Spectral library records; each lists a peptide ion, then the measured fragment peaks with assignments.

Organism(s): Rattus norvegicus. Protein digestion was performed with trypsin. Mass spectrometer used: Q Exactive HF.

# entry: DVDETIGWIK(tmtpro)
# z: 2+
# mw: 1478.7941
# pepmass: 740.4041
#m/z (Th), I, annotation
110.071, 0.048, 
115.087, 0.026, 
120.081, 0.037, 
136.076, 0.063, 
159.092, 0.070, immonium W
187.108, 0.294, a2
187.144, 0.070, int(TI-CO)
213.087, 0.058, int(ET-H2O)
215.103, 0.219, b2
215.139, 0.035, int(TI)
216.113, 0.024, int(GW-CO)
217.082, 0.065, int(DE-CO)
226.119, 0.049, 
230.170, 0.089, 
231.098, 0.030, int(ET)
243.134, 0.025, 
244.108, 0.065, int(GW)
245.077, 0.271, int(DE)
305.215, 0.061, whole tag
310.103, 0.061, 
323.225, 0.062, 
326.171, 0.025, 
328.114, 0.393, int(DET-H2O)
330.130, 0.221, b3
344.145, 0.039, int(VDE)
346.125, 0.221, int(DET)
357.193, 0.031, int(IGW)
359.136, 0.024, 
372.140, 0.026, 
386.152, 0.024, 
388.288, 0.040, 
392.246, 0.029, 
413.167, 0.034, 
427.181, 0.038, 
431.177, 0.035, a4
440.283, 0.033, 
441.198, 0.047, 
443.141, 0.070, 
448.233, 0.030, 
450.318, 0.030, 
451.320, 0.885, y1
459.172, 0.087, b4
461.152, 0.034, 
505.331, 0.029, 
514.215, 0.024, 
515.195, 0.030, 
524.199, 0.040, 
542.209, 0.228, b5-H2O
560.220, 0.104, b5
563.401, 0.029, 
564.404, 0.751, y2
627.298, 0.034, 
655.294, 0.045, b6-H2O
668.397, 0.024, 
712.315, 0.026, b7-H2O
750.483, 0.318, y3
806.502, 0.025, 
807.505, 1.000, y4
920.589, 0.197, y5
972.601, 0.136, 
1021.637, 0.073, y6
1112.697, 0.030, 
1140.692, 0.153, 
1365.803, 0.078, 
How sure: confident

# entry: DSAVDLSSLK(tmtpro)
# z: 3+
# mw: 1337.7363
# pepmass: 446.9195
#m/z (Th), I, annotation
110.071, 0.019, 
115.050, 0.023, 
120.081, 0.052, 
139.050, 0.023, 
143.118, 0.055, int(AV-CO)
147.076, 0.014, 
155.118, 0.014, 
156.077, 0.014, 
157.061, 0.036, 
159.076, 0.025, int(SA)
171.113, 0.048, int(AV)
173.128, 0.134, int(LS-CO)
175.071, 0.175, a2
175.119, 0.016, 
185.056, 0.124, b2-H2O
201.123, 0.109, int(LS)
203.066, 0.083, b2
215.103, 0.046, int(VD)
228.098, 0.023, 
229.118, 0.043, int(DL)
230.170, 0.050, 
256.093, 0.225, b3-H2O
258.146, 0.014, int(SAV)
270.145, 0.017, 
274.103, 0.117, b3
286.140, 0.137, int(AVD)
298.140, 0.032, int(DLS-H2O)
305.214, 0.076, whole tag
316.150, 0.022, int(DLS)
328.186, 0.014, int(VDL)
343.124, 0.026, 
345.177, 0.024, a4
355.162, 0.030, b4-H2O
361.025, 0.019, 
371.120, 0.017, 
373.172, 0.085, b4
376.251, 0.017, 
385.172, 0.013, 
388.288, 0.058, 
389.130, 0.015, 
412.146, 0.013, 
442.193, 0.021, 
450.317, 0.042, 
451.320, 1.000, y1
452.282, 0.015, 
470.188, 0.035, b5-H2O
484.204, 0.030, 
488.199, 0.084, b5
502.214, 0.014, 
548.373, 0.015, 
557.220, 0.013, 
564.404, 0.201, y2
580.378, 0.018, 
583.271, 0.014, b6-H2O
601.282, 0.023, b6
633.425, 0.018, y3-H2O
647.351, 0.025, 
651.435, 0.138, y3
702.447, 0.102, 
738.468, 0.070, y4
780.558, 0.014, 
808.553, 0.102, 
976.680, 0.030, 
1004.674, 0.031, 
How sure: confident

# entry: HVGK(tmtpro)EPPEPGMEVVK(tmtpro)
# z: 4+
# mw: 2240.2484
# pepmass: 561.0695
#m/z (Th), I, annotation
110.071, 0.213, immonium H
136.076, 0.042, 
155.081, 0.081, int(PG)
171.149, 0.052, 
201.123, 0.035, 
209.139, 0.107, a2
227.102, 0.027, int(EP)
230.170, 0.063, 
237.134, 0.103, b2
261.090, 0.045, int(ME)
286.122, 0.052, int(PGM)
305.214, 0.061, whole tag
323.225, 0.090, 
324.155, 0.089, int(EPP)
387.169, 0.036, 
388.288, 0.060, 
415.164, 0.125, int(EPGM)
450.316, 0.030, 
451.319, 1.000, y1
478.229, 0.041, int(PPEPG)
549.386, 0.025, 
550.388, 0.771, y2
609.270, 0.028, int(PPEPGM)
619.373, 0.077, int(GK(tmtpro)E)
649.456, 0.163, y3
710.317, 0.034, 
718.441, 0.055, int(VGK(tmtpro)E)
726.458, 0.072, b4
738.312, 0.115, 
760.490, 0.025, y4-H2O
778.498, 0.060, y4
827.505, 0.069, a5
837.490, 0.037, b5-H2O
855.500, 0.429, b5
942.521, 0.086, 
952.553, 0.092, b6
1022.523, 0.043, 
1041.590, 0.026, 
1049.606, 0.038, b7
1150.653, 0.135, a8
1160.637, 0.052, b8-H2O
1178.648, 0.734, b8
1216.663, 0.031, 
1275.700, 0.025, b9
1304.727, 0.061, a10
1307.641, 0.024, 
1314.712, 0.076, b10-H2O
1332.722, 0.716, b10
1356.678, 0.041, 
1387.765, 0.135, 
1432.666, 0.025, 
1435.767, 0.107, a11
1436.683, 0.081, 
1445.750, 0.046, b11-H2O
1463.762, 0.457, b11
1523.930, 0.024, 
1564.809, 0.126, a12
1574.794, 0.050, b12-H2O
1592.805, 0.772, b12
1619.004, 0.033, 
1663.878, 0.031, a13
1681.999, 0.026, 
1691.872, 0.103, b13
1874.029, 0.030, 
How sure: confident

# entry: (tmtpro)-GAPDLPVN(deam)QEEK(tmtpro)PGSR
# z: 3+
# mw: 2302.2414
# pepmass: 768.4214
#m/z (Th), I, annotation
110.071, 0.041, 
175.119, 0.038, y1
213.087, 0.030, int(PD)
230.170, 0.070, 
233.180, 0.024, 
305.214, 0.042, whole tag
312.155, 0.019, int(PVN(deam))
323.225, 0.044, 
326.171, 0.019, int(PDL)
362.236, 0.050, b1
388.288, 0.023, 
399.199, 0.027, y4-NH3
405.278, 0.041, a2
416.225, 0.140, y4
433.273, 0.145, b2
451.320, 0.029, 
637.319, 0.021, int(PDLPVN(deam))
645.353, 0.295, b4
730.442, 0.019, a5
758.437, 0.209, b5
848.527, 0.088, y5
954.559, 0.023, b7
977.570, 0.059, y6
1056.524, 0.016, 
1061.528, 0.020, 
1069.585, 0.099, b8
1078.550, 0.091, 
1087.061, 0.033, 
1089.576, 0.021, y7-NH3
1106.615, 0.040, y7
1130.603, 0.020, 
1216.649, 0.023, 
1217.647, 0.033, y8-NH3
1234.671, 0.241, y8
1295.720, 0.024, 
1349.699, 0.099, y9
1380.803, 0.020, 
1385.685, 0.032, 
1389.696, 0.070, 
1407.798, 0.015, 
1448.769, 0.034, y10
1455.735, 0.029, b11
1498.767, 0.040, 
1502.782, 0.098, 
1527.795, 0.016, y11-H2O
1545.819, 0.368, y11
1640.880, 0.023, y12-H2O
1658.903, 0.241, y12
1714.862, 0.095, 
1732.901, 0.015, 
1870.983, 0.202, y14
1888.031, 0.050, b12
1942.023, 0.031, y15
1981.974, 0.081, 
1992.008, 0.129, 
1999.043, 0.032, 
2071.075, 0.021, 
2074.086, 0.047, 
2125.091, 0.048, 
2129.107, 0.094, 
2143.114, 0.424, 
2147.127, 0.736, 
2285.235, 0.043, 
2303.245, 1.000, p
How sure: confident